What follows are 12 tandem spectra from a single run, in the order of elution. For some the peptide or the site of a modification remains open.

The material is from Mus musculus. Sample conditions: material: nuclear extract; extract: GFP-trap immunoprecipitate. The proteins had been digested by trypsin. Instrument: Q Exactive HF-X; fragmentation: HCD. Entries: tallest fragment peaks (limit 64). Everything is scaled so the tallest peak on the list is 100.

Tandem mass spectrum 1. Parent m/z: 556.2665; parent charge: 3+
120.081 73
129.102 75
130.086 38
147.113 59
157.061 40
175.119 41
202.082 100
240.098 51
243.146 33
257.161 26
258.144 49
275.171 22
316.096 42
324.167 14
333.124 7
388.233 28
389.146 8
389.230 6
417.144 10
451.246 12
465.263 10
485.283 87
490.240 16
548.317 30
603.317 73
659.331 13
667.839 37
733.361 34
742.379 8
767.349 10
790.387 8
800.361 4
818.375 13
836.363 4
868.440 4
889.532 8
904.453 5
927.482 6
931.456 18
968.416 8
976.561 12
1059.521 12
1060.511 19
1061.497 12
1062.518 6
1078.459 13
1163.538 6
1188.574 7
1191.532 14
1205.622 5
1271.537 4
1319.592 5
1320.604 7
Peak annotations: 120.081 -> imm. F | 129.102 -> y1-H2O | 130.086 -> y1-NH3 | 147.113 -> y1 | 202.082 -> b2 | 257.161 -> y2-H2O | 258.144 -> y2-NH3 | 275.171 -> y2 | 316.096 -> b3-NH3 | 333.124 -> b3 | 465.263 -> y8++ | 603.317 -> y10++ | 659.331 -> y11-NH3++ | 667.839 -> y11++ | 733.361 -> y12++ | 790.387 -> y13++ | 1205.622 -> y10
Suggested sequence: SNMEFEERNAALQK [confident, 99%]

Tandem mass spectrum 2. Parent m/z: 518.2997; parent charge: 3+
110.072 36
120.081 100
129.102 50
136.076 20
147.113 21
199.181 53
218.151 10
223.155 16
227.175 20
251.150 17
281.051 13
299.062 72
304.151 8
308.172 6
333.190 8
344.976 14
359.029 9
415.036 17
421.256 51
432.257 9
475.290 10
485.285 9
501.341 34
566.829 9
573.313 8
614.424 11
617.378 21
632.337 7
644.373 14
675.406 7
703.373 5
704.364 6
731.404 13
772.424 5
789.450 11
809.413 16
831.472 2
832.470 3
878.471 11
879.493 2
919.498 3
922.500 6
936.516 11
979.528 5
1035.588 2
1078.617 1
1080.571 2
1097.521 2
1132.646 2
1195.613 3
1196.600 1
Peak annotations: 110.072 -> imm. H | 120.081 -> imm. F | 129.102 -> y1-H2O | 147.113 -> y1 | 218.151 -> y2 | 223.155 -> a2 | 251.150 -> b2 | 308.172 -> b3 | 421.256 -> b4 | 475.290 -> y4 | 566.829 -> y10++ | 617.378 -> b6 | 675.406 -> y6 | 772.424 -> y7-NH3 | 789.450 -> y7 | 919.498 -> y8-NH3 | 936.516 -> y8 | 979.528 -> b9 | 1035.588 -> y9 | 1078.617 -> b10 | 1132.646 -> y10
Suggested sequence: HLGLPVFNTVKEAK [confident, 99%]

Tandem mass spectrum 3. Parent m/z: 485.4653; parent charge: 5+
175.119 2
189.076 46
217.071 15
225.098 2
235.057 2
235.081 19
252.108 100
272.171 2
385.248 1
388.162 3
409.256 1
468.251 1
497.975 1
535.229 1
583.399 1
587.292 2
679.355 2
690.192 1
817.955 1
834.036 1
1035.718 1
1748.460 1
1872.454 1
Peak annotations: 175.119 -> y1 | 225.098 -> b2 | 272.171 -> y2 | 388.162 -> b3 | 535.229 -> b4 | 583.399 -> y5 | 587.292 -> b10++
Suggested sequence: SHYFPGSLRQPVQGSAQVVIPR [fairly confident, 90%]

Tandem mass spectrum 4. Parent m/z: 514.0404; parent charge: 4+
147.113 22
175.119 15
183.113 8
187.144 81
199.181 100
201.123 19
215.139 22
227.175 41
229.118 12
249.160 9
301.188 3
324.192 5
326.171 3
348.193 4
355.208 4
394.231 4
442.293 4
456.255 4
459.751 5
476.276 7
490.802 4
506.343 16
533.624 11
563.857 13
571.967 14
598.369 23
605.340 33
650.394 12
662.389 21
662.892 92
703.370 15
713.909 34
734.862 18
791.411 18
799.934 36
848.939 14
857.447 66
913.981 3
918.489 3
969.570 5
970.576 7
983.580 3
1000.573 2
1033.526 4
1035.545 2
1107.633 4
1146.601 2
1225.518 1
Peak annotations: 147.113 -> y1 | 199.181 -> a2 | 201.123 -> internal ID-CO | 227.175 -> b2 | 229.118 -> internal ID | 476.276 -> y13+++ | 506.343 -> y8++ | 533.624 -> y15+++ | 563.857 -> y9++ | 571.967 -> y16+++ | 713.909 -> y13++ | 799.934 -> y15++ | 848.939 -> y16-NH3++ | 857.447 -> y16++ | 913.981 -> y17++
Suggested sequence: LLIDGDGAGDDRRINLLVK [fairly confident, 90%]
Likely also present: LYASDQEVLDMHSFLRK/4 at m/z 513.76, with 348.193 -> b3 | 650.394 -> y5 | 1033.526 -> y8 | 1146.601 -> y9

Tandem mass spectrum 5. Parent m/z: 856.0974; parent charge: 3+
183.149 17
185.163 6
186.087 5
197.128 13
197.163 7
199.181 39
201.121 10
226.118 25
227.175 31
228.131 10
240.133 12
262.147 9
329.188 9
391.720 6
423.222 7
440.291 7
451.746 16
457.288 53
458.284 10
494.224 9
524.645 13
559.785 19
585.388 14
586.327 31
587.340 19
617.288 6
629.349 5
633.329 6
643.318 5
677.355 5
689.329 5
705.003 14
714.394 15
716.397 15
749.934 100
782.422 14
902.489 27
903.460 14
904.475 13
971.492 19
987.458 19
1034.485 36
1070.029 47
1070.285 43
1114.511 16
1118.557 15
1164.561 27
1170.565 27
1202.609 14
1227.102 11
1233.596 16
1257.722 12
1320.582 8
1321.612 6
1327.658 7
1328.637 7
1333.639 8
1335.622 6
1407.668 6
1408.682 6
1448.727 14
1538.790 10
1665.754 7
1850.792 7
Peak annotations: 199.181 -> a2 | 227.175 -> b2 | 451.746 -> y8++ | 457.288 -> y4 | 559.785 -> y10++ | 585.388 -> y5 | 902.489 -> y8 | 1118.557 -> y10 | 1170.565 -> y19++ | 1227.102 -> y20++ | 1233.596 -> y11 | 1448.727 -> b11
Suggested sequence: ILIDIREYWMDSEGEMKPGRK [fairly confident, 90%]

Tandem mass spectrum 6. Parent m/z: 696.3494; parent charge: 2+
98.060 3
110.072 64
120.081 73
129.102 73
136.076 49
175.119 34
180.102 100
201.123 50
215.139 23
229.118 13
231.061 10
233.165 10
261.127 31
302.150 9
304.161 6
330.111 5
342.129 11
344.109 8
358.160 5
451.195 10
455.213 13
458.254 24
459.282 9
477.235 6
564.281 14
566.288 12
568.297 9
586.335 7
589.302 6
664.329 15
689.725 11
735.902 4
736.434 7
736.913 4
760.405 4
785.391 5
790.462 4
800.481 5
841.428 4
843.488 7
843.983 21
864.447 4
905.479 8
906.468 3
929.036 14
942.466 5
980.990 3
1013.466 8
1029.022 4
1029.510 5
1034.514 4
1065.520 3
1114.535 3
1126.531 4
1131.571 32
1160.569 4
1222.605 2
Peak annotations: 129.102 -> y1-H2O | 261.127 -> b2 | 451.195 -> y4 | 564.281 -> y5 | 566.288 -> y10++ | 790.462 -> y7 | 905.479 -> y8 | 1034.514 -> y9 | 1114.535 -> y10-NH3 | 1131.571 -> y10
Suggested sequence: IM(ox)PEDIIINCSK [fairly confident, 90%]

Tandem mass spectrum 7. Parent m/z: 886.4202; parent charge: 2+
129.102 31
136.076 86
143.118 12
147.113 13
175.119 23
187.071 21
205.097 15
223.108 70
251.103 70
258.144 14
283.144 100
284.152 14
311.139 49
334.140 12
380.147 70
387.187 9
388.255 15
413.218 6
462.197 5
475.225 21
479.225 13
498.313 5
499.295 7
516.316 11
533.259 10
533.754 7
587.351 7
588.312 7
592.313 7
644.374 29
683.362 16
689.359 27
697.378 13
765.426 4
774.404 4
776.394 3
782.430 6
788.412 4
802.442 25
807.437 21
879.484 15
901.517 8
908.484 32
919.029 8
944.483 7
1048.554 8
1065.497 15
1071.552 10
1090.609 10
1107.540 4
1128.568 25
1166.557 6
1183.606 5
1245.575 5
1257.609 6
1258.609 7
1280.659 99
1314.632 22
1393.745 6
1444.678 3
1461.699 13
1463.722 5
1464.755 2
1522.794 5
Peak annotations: 129.102 -> y1-H2O | 136.076 -> imm. Y | 147.113 -> y1 | 258.144 -> y2-NH3 | 283.144 -> a2 | 311.139 -> b2 | 334.140 -> internal FGE | 388.255 -> y3 | 516.316 -> y4 | 587.351 -> y5 | 644.374 -> y6 | 807.437 -> y7 | 908.484 -> y8 | 1071.552 -> y9 | 1128.568 -> y10 | 1257.609 -> y11 | 1258.609 -> y11 isotope | 1314.632 -> y12 | 1444.678 -> y13-NH3 | 1461.699 -> y13
Suggested sequence: YFFGEGYTYGAQLQK [confident, 99%]

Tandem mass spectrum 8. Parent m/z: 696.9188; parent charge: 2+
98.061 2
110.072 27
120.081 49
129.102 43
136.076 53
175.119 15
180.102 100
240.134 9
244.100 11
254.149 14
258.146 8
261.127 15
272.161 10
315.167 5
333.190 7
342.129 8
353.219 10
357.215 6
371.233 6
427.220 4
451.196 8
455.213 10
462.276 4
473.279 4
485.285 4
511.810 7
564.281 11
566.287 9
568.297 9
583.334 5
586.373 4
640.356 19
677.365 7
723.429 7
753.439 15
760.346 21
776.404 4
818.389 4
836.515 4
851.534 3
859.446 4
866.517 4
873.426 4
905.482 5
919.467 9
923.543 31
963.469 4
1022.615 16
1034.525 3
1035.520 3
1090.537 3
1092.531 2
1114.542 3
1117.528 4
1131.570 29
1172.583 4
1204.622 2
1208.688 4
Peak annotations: 110.072 -> imm. H | 175.119 -> y1 | 240.134 -> internal ASV-H2O | 254.149 -> b3-H2O | 258.146 -> internal ASV | 272.161 -> b3 | 333.190 -> y3 | 353.219 -> b4-H2O | 357.215 -> internal ASVV | 371.233 -> b4 | 462.276 -> y9++ | 511.810 -> y10++ | 583.334 -> y5 | 640.356 -> y6 | 753.439 -> y7 | 866.517 -> y8 | 923.543 -> y9 | 1022.615 -> y10
Suggested sequence: IASVVGILGHLASR [confident, 99%]
Likely also present: IM(ox)PEDIIINCSK/2 at m/z 696.35, with 261.127 -> b2 | 451.196 -> y4 | 564.281 -> y5 | 677.365 -> y6 | 905.482 -> y8 | 1034.525 -> y9 | 1131.570 -> y10

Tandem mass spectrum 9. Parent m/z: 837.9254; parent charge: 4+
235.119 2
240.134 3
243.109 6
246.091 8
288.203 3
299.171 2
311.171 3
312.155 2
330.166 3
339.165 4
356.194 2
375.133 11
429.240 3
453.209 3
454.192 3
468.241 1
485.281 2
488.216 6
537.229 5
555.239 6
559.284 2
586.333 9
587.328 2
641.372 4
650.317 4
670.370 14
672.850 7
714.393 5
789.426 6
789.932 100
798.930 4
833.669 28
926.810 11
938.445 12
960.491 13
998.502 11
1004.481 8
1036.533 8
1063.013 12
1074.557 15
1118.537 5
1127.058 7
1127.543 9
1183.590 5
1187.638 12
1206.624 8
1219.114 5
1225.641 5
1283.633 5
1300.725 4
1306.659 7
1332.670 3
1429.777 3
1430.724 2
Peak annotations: 243.109 -> b2 | 299.171 -> internal VQA | 312.155 -> internal LDT-H2O | 330.166 -> internal LDT | 339.165 -> b3-NH3 | 356.194 -> b3 | 453.209 -> b4-H2O | 454.192 -> b4-NH3 | 555.239 -> b5-NH3 | 672.850 -> y10++ | 833.669 -> parent-NH3++++ | 998.502 -> y25+++ | 1063.013 -> y17++ | 1118.537 -> y18-NH3++ | 1127.058 -> y18++ | 1183.590 -> y19++ | 1219.114 -> y20++ | 1332.670 -> y22++ | 1430.724 -> y24-H2O++
Suggested sequence: QNLDTIVQAIQHIEGTQDKQELEEEQRR [fairly confident, 90%]

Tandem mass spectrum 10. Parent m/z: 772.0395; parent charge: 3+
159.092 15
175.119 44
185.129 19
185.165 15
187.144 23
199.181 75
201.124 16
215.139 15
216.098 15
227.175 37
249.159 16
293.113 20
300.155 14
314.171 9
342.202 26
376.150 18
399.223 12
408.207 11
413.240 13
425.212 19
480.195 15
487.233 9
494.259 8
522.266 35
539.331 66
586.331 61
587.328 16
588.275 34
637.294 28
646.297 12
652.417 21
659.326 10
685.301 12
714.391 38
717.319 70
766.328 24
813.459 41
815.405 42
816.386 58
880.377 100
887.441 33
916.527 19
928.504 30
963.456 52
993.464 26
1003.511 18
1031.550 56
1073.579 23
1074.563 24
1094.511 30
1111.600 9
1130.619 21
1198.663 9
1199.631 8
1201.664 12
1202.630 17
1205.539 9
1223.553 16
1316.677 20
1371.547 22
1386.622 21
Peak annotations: 199.181 -> a2 | 227.175 -> b2 | 487.233 -> internal MNQI | 522.266 -> y5 | 637.294 -> y6 | 685.301 -> y12-NH3++ | 815.405 -> b7 | 880.377 -> y8 | 993.464 -> y9 | 1094.511 -> y10 | 1205.539 -> y11-H2O | 1223.553 -> y11 | 1386.622 -> y12
Suggested sequence: IISQMNQIYETINEDGNGFK [confident, 99%]

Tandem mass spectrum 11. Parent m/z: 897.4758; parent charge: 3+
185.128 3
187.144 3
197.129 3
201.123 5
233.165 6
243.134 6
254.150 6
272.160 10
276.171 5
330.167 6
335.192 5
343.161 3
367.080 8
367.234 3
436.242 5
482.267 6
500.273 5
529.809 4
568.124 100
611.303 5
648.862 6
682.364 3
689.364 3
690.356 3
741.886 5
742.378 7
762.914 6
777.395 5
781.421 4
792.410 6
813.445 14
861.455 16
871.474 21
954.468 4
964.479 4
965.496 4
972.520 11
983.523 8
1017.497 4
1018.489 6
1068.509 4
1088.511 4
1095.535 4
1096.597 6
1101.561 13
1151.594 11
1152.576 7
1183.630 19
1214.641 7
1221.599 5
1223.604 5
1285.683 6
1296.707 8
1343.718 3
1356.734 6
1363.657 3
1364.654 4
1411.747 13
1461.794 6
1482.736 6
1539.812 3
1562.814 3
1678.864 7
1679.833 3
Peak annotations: 233.165 -> a2 | 436.242 -> y8++ | 611.303 -> b11++ | 871.474 -> y8 | 972.520 -> y9 | 1101.561 -> y10 | 1151.594 -> y22++ | 1214.641 -> y11 | 1221.599 -> b11 | 1285.683 -> y12 | 1356.734 -> y13
Suggested sequence: LFKPSFDVTDALAALETPNAASQKR [fairly confident, 90%]

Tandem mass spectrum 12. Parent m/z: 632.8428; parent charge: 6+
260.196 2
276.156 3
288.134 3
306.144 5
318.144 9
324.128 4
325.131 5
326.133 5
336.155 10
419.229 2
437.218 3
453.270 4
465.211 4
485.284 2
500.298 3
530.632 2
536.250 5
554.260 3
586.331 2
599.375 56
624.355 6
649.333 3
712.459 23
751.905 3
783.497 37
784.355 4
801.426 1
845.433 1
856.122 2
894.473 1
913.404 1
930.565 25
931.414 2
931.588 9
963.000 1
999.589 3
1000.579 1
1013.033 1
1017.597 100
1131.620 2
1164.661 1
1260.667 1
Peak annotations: 260.196 -> y2 | 856.122 -> y22+++ | 894.473 -> y15++ | 963.000 -> y16++
Suggested sequence: IVLATNIAETSITVNDIVHVVDSGLHKEERYDLK [tentative, 60%]
Likely also present: TFSFAIPLIEK/2 at m/z 633.36, with 276.156 -> y2 | 336.155 -> b3 | 554.260 -> b5 | 599.375 -> y5 | 712.459 -> y6 | 783.497 -> y7 | 930.565 -> y8 | 1017.597 -> y9 | 1164.661 -> y10